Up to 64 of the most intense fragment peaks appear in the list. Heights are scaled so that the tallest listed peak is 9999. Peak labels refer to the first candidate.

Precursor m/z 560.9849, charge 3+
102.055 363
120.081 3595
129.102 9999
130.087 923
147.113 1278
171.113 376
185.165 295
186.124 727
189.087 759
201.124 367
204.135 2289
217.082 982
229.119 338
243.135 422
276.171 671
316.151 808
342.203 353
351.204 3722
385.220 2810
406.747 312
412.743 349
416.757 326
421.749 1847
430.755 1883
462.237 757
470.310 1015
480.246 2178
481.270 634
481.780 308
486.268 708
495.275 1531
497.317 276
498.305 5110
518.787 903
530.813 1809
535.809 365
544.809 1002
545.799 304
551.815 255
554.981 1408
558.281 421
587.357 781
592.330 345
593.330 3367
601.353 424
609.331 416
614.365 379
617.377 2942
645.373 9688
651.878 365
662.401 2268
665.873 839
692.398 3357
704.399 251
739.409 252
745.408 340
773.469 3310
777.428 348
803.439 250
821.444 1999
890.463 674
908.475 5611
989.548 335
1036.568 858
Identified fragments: {"y1 +K": 147.113, "y2 +G": 204.135, "y3 +F": 351.204, "y4 +E": 480.246, "y5 +I": 593.330, "y6 +V": 692.398, "y7 +E": 821.444, "y8 +S": 908.475, "y9 +K": 1036.568, "y9^2": 518.787, "b3 +RVE": 385.220, "b4 +I": 498.305, "b5 +F": 645.373, "b6 +K": 773.469, "b7^2 +S": 430.755, "b8 +E": 989.548, "b8^2": 495.275, "b9^2 +V": 544.809, "b10^2 +I": 601.353, "b11^2 +E": 665.873, "b12^2 +F": 739.409, "y1-H2O": 129.102, "y1-NH3": 130.087, "y2-H2O": 186.124, "y4-H2O": 462.237, "y7-H2O": 803.439, "y8-H2O": 890.463, "b2-NH3^2": 120.081, "b7-H2O^2": 421.749, "b8-H2O^2": 486.268, "b9-H2O^2": 535.809, "a4": 470.310, "a5": 617.377, "precursor-H2O^3": 554.981, "int(SE-CO)": 189.087, "int(VE-CO)": 201.124, "int(SE)": 217.082, "int(VE)": 229.119, "int(EI)": 243.135, "int(FK)": 276.171, "int(SEV)": 316.151, "int(VEI)": 342.203, "E immonium": 102.055}
Top hit: RVEIFKSEVIEFGK
Reliability: 50%
Close rivals: RVEIFKSEVLEFGK (prob. 50%)
Measured neutral mass: 1679.933 Da

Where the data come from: Species listed for the study: Nitratidesulfovibrio vulgaris str. Hildenborough and Methanococcus maripaludis S2. Sample conditions: treatment: monoculture; material: whole cells; medium: CCMA medium, anaerobic, 37 °C; time: stationary phase. Proteolysis was carried out with trypsin. Instrument: Orbitrap Exploris 480, HCD.